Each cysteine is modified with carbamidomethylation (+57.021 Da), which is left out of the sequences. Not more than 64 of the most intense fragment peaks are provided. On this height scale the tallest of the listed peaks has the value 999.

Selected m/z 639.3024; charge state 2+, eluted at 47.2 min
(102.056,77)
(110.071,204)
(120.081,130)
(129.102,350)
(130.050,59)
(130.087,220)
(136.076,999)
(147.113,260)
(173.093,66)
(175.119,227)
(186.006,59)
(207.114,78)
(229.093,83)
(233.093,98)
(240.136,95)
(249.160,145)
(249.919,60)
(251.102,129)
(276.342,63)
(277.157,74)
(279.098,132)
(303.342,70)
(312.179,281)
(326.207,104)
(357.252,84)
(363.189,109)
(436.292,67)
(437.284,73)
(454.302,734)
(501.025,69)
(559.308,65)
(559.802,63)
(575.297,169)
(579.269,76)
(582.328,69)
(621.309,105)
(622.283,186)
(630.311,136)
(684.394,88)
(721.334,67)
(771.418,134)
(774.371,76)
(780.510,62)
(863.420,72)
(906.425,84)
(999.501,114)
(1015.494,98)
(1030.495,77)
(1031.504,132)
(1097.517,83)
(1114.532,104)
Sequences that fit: {"YDNNSTEPPLK": 0.99}
Modifications: none
Monoisotopic mass: 1276.5935 Da
Matched intensity: 51%
Bond coverage: 7 of 10
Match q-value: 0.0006
Measured neutral mass: 1276.590 Da
Marked peaks:
136.076: immonium Y
454.302: y4
129.102: y1-H2O
147.113: y1
130.087: y1-NH3
771.418: y7
279.098: b2
251.102: a2
999.501: y9
1114.532: y10
684.394: y6
357.252: y3
1097.517: y10-NH3
229.093: NN internal
102.056: immonium E
437.284: y4-NH3
436.292: y4-H2O

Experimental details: Proteolysis: trypsin. Fragmented using HCD.